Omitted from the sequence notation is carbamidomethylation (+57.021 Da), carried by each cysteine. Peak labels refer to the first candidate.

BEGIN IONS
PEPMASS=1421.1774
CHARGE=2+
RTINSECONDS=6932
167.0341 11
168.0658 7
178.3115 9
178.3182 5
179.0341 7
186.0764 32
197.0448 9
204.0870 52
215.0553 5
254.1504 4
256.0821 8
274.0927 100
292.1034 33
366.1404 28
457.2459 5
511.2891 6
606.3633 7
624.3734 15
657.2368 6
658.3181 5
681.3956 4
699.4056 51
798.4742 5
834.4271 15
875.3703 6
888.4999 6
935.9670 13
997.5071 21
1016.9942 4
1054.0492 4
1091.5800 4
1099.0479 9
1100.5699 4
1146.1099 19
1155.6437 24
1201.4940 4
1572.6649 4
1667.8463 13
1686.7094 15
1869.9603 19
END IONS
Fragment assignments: y(8) at 699.41, y(9) at 798.47, y(12) at 1155.64, b(6) at 658.32, b(8) at 875.37, b(11) at 1201.49, b(14) at 1572.66, b(15) at 1686.71, y(8)-H2O at 681.40
Matches:
  IRGSEDGCPNN(deam)ELENPPYVPGVVGGTL | tentative, 55%
  IRGSEDGCPN(deam)NELENPPYVPGVVGGTL | speculative, 35%

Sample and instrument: Sampled organism(s): Homo sapiens. Experimental condition: method: Orbitrap Fusion Lumos, chymotrypsin digest, EThcD. Digest: chymotrypsin. Note that fragmentation was by HCD.